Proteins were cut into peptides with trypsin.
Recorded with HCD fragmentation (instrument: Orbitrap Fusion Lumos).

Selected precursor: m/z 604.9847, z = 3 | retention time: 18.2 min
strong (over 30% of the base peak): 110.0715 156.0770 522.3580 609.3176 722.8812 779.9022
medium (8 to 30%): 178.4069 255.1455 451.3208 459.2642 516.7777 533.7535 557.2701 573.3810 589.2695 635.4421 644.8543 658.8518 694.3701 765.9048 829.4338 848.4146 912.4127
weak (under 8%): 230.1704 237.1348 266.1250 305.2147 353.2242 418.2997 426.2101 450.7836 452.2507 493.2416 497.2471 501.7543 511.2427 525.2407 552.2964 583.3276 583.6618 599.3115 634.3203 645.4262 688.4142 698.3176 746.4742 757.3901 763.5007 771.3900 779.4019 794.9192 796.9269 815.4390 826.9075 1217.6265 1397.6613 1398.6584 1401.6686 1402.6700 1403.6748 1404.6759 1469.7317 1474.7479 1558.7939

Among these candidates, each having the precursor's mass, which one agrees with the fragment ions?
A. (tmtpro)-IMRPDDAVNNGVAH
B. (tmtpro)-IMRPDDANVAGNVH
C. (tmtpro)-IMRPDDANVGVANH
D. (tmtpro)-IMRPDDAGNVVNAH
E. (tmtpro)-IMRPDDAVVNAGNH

(tmtpro)-IMRPDDANVAGNVH, option B.

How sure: 0.99
Marked peaks: 156.0770 [y1], 779.9022 [b12++], 110.0715 [imm(H)], 722.8812 [b11++], 609.3176 [b8++], 658.8518 [b9++], 694.3701 [b10++], 516.7777 [b6++], 255.1455 [y2], 459.2642 [b5++], 829.4338 [b13++], 1558.7939 [b12], 771.3900 [b12-NH3++], 426.2101 [y4], 688.4142 [b3-NH3], 599.3115 [parent-NH3+++], 418.2997 [b1], 1217.6265 [b8], 497.2471 [y5], 552.2964 [b7++], 353.2242 [b3++], 305.2147 [tag ion], 237.1348 [y2-H2O]